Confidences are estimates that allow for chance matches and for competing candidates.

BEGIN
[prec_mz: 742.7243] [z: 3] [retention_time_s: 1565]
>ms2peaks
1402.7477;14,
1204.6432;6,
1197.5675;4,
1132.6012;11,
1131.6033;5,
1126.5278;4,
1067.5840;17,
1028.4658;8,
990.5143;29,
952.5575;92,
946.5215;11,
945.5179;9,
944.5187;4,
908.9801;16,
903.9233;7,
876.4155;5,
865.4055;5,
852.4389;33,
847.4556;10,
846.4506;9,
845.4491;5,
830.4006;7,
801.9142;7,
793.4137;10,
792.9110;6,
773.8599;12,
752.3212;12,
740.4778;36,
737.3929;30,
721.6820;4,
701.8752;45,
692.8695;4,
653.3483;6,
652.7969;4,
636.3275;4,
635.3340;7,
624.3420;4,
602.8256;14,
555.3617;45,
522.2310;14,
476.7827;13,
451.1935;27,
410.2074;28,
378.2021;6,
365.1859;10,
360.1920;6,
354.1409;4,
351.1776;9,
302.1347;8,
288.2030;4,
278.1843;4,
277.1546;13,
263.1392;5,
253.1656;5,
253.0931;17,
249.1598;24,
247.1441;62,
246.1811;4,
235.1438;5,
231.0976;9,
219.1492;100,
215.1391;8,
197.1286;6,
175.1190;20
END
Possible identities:
- FVYLTEAPTHDPDGKPAVIR (confidence 0.99)
Error: +1.3 ppm
Cleavages seen: 14 of 19
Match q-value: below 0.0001
Organism: Aliivibrio salmonicida
Residues whose order the peaks leave open: F1-V2, P12-D13, G14-K15, P16-V18
Labelled peaks: 175.1190 y_1, 197.1286 int(LT-H2O), 215.1391 int(LT), 219.1492 a_2, 231.0976 int(TE), 235.1438 int(VY-CO), 247.1441 b_2, 249.1598 int(YL-CO), 253.0931 int(HD), 263.1392 int(VY), 277.1546 int(YL), 278.1843 y_5++, 288.2030 y_2, 302.1347 int(TEA), 354.1409 int(THD), 360.1920 int(YLT-H2O), 378.2021 int(YLT), 410.2074 b_3, 451.1935 int(PTHD), 476.7827 y_9++, 555.3617 y_5, 602.8256 y_11++, 624.3420 b_5, 653.3483 y_12++, 692.8695 y_13-H2O++, 701.8752 y_13++, 737.3929 y_14++, 740.4778 y_7, 792.9110 y_15-H2O++, 793.4137 y_15-H2O++ M+1, 801.9142 y_15++, 852.4389 y_16++, 876.4155 b_16-NH3++, 908.9801 y_17++, 952.5575 y_9, 990.5143 y_18++, 1067.5840 y_10, 1204.6432 y_11, 1402.7477 y_13

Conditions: The sample was obtained from Aliivibrio salmonicida LFI1238. Recorded for this sample: strain: LFI1238; medium: minimal medium with 1% beta-chitin as sole carbon source; time: mid-exponential phase. enzyme=trypsin. These are HCD spectra acquired on Q Exactive.